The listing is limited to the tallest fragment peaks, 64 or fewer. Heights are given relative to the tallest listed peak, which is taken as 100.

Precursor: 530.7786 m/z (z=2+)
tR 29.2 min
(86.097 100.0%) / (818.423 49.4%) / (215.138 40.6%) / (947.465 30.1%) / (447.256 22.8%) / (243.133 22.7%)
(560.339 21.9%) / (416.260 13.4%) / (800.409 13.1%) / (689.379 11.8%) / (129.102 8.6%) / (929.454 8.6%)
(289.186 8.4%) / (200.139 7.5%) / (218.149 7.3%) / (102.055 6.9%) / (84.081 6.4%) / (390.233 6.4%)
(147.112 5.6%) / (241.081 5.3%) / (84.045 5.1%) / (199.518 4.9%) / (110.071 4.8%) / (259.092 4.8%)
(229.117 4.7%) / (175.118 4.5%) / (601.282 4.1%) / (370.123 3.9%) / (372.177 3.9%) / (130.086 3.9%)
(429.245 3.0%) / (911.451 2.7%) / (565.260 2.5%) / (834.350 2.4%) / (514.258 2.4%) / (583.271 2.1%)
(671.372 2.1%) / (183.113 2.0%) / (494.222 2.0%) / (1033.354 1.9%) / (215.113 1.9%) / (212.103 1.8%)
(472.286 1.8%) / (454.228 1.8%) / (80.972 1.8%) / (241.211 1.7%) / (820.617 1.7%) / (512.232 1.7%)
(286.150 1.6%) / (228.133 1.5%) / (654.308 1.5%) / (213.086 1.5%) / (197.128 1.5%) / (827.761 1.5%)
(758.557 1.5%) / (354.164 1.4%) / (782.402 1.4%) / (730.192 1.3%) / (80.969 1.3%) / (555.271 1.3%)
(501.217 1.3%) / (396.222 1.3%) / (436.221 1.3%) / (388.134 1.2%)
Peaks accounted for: y1 (147.112) | y2 (218.149) | y3 (289.186) | y4 (390.233) | y5 (447.256) | y6 (560.339) | y7 (689.379) | y8 (818.423) | y9 (947.465) | b2 (243.133) | b3 (372.177) | b4 (501.217) | y1-H2O (129.102) | y1-NH3 (130.086) | y2-H2O (200.139) | y5-H2O (429.245) | y7-H2O (671.372) | y8-H2O (800.409) | y9-H2O (929.454) | b3-H2O (354.164) | a2 (215.138) | internal EE-H2O (241.081) | internal EE (259.092) | internal EEE-H2O (370.123) | internal EEE (388.134) | imm(E-H2O) (84.045) | imm(K-NH3) (84.081) | imm(L/I) (86.097) | imm(E) (102.055)
Rank 1: IEEELGTAAK (almost certain, 99%)
Molecular formula: C45H77N11O18 | Theoretical neutral mass: 1059.5448 Da | Intensity explained: 83% | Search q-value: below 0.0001

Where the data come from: Biological source: Schistosoma mansoni. Reanalysis of shotgun proteomics data from dissected esophageal fragments of adult Schistosoma mansoni worms, aimed at characterising esophageal gland proteins (such as MEG proteins) as potential vaccine antigens. The original design compared esophageal fragments with the posterior male body as a reference proteome. The peptides result from digestion with trypsin. For these measurements the instrument was Q Exactive HF.